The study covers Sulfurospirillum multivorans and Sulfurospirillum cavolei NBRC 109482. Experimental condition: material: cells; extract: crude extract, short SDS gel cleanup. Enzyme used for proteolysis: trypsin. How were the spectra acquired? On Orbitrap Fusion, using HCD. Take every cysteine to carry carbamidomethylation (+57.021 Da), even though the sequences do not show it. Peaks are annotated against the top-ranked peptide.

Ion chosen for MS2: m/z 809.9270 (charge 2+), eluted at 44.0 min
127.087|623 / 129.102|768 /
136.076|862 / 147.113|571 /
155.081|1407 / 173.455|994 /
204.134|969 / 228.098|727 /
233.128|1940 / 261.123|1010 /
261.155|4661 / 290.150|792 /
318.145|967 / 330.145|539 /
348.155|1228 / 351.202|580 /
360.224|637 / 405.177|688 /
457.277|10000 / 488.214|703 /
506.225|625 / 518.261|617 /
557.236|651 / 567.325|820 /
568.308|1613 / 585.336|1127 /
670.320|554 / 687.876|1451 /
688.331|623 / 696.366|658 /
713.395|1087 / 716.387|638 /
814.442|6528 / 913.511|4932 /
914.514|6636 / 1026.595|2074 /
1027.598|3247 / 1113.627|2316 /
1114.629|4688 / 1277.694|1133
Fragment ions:
147.113,y1 +K
204.134,y2 +G
261.155,y3 +G
360.224,y4 +V
457.277,y5 +P
585.336,y6 +Q
713.395,y7 +Q
814.442,y8 +T
913.511,y9 +V
1026.595,y10 +L
1113.627,y11 +S
506.225,b5
129.102,y1-H2O
568.308,y6-NH3
696.366,y7-NH3
228.098,b3-H2O
488.214,b5-H2O
688.331,b7-H2O
127.087,int(GP-CO)
155.081,int(GP)
233.128,int(PY-CO)
261.123,int(PY)
318.145,int(GPY)
330.145,int(PYS-H2O)
348.155,int(PYS)
405.177,int(GPYS)
136.076,imm(Y)
Best hit: STGPYSLVTQQPVGGK - 99%
Modified residues: none
Formula: C71H115N19O24
Precursor error: +2.0 ppm
Share of listed intensity explained: 69%
Backbone bonds with an ion: 11 of 15
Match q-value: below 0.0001
Protein: DNA-directed RNA polymerase subunit beta (rpoB, A0AA86AJL6)
Taxon: Sulfurospirillum multivorans